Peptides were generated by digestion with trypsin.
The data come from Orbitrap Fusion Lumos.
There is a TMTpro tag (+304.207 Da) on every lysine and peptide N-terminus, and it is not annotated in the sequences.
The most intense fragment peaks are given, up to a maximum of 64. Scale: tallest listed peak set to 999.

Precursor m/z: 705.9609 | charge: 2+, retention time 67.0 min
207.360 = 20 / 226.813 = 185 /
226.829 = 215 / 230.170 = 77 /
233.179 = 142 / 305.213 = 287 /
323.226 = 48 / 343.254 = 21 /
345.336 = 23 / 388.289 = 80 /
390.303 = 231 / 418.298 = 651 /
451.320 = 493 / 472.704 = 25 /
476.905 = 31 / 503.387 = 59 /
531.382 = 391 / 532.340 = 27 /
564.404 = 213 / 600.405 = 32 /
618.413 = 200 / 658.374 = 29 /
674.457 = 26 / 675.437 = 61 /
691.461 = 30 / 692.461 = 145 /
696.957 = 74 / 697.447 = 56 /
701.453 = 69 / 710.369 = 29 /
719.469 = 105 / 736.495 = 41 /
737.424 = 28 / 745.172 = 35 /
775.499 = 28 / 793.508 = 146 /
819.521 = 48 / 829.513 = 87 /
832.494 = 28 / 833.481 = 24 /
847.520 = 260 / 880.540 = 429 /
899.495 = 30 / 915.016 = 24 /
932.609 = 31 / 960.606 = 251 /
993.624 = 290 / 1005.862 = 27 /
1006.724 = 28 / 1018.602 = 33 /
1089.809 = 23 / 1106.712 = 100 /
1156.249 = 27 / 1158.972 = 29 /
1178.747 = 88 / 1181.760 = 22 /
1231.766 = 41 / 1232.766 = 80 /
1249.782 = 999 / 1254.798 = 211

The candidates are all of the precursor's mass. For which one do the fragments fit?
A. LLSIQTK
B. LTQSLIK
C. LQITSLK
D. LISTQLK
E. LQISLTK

D

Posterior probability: 0.99
Peak labels:
- y1+, 451.320
- y2+, 564.404
- y3+, 692.461
- y4+, 793.508
- y5+, 880.540
- y6+, 993.624
- b1+, 418.298
- b2+, 531.382
- b3+, 618.413
- b5+, 847.520
- b6+, 960.606
- y3-NH3+, 675.437
- y4-H2O+, 775.499
- b3-H2O+, 600.405
- b4-H2O+, 701.453
- b5-H2O+, 829.513
- a1+, 390.303
- a2+, 503.387
- a5+, 819.521
- a6+, 932.609
- parent-H2O++, 696.957
- parent-NH3++, 697.447
- intact tag, 305.213